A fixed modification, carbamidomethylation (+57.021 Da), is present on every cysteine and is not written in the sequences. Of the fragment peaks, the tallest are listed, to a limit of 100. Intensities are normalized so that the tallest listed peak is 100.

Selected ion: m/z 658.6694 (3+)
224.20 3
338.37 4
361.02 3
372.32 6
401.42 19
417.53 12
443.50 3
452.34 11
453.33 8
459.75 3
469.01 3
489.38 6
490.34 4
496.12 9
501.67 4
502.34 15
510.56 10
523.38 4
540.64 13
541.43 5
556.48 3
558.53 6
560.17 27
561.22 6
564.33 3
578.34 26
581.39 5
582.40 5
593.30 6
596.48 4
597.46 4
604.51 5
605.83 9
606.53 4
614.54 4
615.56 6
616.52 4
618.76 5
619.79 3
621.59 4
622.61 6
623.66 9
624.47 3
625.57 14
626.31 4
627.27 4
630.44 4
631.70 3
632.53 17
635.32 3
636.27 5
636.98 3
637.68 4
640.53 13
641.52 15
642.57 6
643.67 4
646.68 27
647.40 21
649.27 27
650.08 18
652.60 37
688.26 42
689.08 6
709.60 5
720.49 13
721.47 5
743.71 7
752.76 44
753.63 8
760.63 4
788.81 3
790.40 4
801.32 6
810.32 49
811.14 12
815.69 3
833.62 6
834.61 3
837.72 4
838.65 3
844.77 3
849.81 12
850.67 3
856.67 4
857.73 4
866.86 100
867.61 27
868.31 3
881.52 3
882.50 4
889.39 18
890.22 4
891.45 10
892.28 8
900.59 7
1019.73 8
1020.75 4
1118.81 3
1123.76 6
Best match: no confident match

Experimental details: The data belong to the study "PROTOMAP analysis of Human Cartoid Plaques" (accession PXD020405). Sampled organism(s): Homo sapiens. Sample conditions: material: carotid atherosclerotic plaque tissue; clinical group: carotid atherosclerosis; method: SDS-PAGE in-gel tryptic digest, label-free LC-MS/MS; fraction: gel band 4. For digestion, trypsin was used. Ions fragmented via CID. Low-resolution MS/MS; allow 0.5 m/z on fragment masses.